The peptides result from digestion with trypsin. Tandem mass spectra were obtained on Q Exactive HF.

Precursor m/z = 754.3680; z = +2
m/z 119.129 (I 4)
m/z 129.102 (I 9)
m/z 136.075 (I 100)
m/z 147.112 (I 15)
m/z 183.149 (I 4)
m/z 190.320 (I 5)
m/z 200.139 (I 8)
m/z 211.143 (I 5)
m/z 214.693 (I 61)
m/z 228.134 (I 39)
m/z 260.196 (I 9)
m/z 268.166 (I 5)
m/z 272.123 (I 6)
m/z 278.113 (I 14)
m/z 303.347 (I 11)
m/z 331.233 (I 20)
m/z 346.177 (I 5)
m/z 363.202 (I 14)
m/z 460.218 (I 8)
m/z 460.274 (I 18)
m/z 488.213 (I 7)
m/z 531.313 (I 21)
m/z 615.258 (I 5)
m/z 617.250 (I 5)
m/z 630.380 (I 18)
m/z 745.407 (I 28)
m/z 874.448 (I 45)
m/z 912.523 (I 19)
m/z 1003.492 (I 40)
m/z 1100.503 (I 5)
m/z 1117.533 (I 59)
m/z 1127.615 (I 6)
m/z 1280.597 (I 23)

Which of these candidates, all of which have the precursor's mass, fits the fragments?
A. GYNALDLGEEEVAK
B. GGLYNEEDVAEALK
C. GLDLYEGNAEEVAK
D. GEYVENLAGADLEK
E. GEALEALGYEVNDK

Which one? B, GGLYNEEDVAEALK. Matched b and y ions per candidate: 2 for A, 12 for B, 1 for C, 1 for D and 1 for E.

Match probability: 99%
Ions assigned:
m/z 136.075: immonium Y
m/z 1117.533: y(10)
m/z 874.448: y(8)
m/z 1003.492: y(9)
m/z 228.134: b(3)
m/z 745.407: y(7)
m/z 1280.597: y(11)
m/z 531.313: y(5)
m/z 331.233: y(3)
m/z 630.380: y(6)
m/z 460.274: y(4)
m/z 147.112: y(1)
m/z 278.113: YN internal
m/z 260.196: y(2)
m/z 129.102: y(1)-H2O
m/z 200.139: a(3)
m/z 488.213: b(5)-NH3
m/z 272.123: AEA internal
m/z 1100.503: y(10)-NH3
m/z 617.250: b(6)-NH3